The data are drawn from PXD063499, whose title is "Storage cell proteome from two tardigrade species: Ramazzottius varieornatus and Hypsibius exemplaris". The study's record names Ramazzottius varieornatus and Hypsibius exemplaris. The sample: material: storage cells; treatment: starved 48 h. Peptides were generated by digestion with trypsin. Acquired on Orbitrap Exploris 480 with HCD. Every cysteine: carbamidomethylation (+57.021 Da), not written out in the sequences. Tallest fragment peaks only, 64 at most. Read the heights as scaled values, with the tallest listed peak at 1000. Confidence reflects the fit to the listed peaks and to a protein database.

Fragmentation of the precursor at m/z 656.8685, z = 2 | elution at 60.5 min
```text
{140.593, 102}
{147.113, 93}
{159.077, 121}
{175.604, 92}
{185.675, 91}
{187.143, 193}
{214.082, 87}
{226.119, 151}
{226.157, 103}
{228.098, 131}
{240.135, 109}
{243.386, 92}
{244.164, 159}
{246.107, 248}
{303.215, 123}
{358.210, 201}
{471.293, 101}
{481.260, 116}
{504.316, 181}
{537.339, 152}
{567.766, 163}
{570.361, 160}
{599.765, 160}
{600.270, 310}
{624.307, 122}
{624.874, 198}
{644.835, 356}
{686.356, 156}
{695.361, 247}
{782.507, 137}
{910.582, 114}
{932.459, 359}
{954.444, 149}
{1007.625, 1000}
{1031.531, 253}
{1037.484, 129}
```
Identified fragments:
y1 +K	147.11
y2 +P	244.16
y3 +N	358.21
y4 +I	471.29
y5 +V	570.36
y7 +VL	782.51
y8 +Q	910.58
y9 +P	1007.63
y9^2	504.32
b2 +AS	159.08
y2-H2O	226.16
parent-CH4SO^2	624.87
internal PQVLV	537.34
Best hit: ASM[Oxidation]PQVLVINPK, probability 0.99
Modified residues: oxidation on M3
Formula: C58H101N15O17S
Precursor mass error: +0.3 ppm
Intensity explained: 41%
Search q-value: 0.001
Source protein: MSP domain-containing protein (RvY_18260-1, A0A1D1W540)
Location: 11-22
Species: Ramazzottius varieornatus
Neutral mass: 1311.722 Da
Order not shown by the fragments: A1-S2, V6-L7